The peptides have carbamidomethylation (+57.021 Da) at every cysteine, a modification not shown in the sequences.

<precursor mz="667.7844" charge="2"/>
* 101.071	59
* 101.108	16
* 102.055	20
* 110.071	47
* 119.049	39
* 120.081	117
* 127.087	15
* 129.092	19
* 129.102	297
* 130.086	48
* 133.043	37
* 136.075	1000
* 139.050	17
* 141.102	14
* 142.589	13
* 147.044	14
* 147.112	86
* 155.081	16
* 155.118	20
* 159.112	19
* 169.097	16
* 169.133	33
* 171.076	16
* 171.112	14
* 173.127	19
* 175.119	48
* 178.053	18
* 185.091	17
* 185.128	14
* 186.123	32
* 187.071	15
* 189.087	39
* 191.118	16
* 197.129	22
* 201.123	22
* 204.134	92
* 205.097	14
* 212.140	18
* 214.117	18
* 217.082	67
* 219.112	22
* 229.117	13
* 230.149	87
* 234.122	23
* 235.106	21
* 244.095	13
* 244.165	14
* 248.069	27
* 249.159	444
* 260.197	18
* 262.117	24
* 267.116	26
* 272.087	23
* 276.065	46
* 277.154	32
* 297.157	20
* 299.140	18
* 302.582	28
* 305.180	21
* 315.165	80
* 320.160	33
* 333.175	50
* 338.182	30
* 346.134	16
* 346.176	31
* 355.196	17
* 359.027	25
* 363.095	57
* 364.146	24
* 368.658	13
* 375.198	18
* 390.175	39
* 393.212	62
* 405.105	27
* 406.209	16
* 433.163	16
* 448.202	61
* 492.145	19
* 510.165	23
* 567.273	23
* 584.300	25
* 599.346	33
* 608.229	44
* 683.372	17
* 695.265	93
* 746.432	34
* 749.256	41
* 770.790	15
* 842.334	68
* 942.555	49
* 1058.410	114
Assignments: immonium K at 101.11; immonium E at 102.06; immonium F at 120.08; y1-H2O+ at 129.10; y1-NH3+ at 130.09; immonium C(cam) at 133.04; immonium Y at 136.08; y1+ at 147.11; int(IS-CO) at 173.13; y2-H2O+ at 186.12; int(EG) at 187.07; int(SE-CO) at 189.09; int(IS) at 201.12; y2+ at 204.13; int(SE) at 217.08; int(FS) at 235.11; int(SC) at 248.07; a2+ at 249.16; int(CD) at 276.07; b2+ at 277.15; y3-H2O+ at 315.17; y3+ at 333.18; b3-H2O+ at 346.18; int(SCD) at 363.10; int(CDE) at 405.11; y4+ at 448.20; int(FSCD) at 510.17; y5+ at 608.23; y6+ at 695.27; y7+ at 842.33; y9+ at 1058.41
Interpretation: YISEFSCDEGK, confident
PTMs: only the fixed ones | Theoretical neutral mass: 1333.5496 Da | Mass error: +3.5 ppm | Explained intensity: 68% | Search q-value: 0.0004 | Protein match: 14-3-3 protein I (14-3-3I, C0H4V6) | Taxon: Plasmodium falciparum | Neutral mass: 1333.554 Da

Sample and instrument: The sample analysed here came from Plasmodium falciparum 3D7. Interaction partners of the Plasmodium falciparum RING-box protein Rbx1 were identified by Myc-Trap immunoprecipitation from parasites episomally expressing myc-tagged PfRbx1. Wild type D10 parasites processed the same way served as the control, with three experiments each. Sample details: genotype: episomal PfRbx1-myc expression; treatment: Myc-Trap immunoprecipitation; extract: anti-Myc immunoprecipitate eluate. The proteins were cleaved with trypsin. For these measurements the instrument was Q Exactive HF and fragmentation was done by HCD.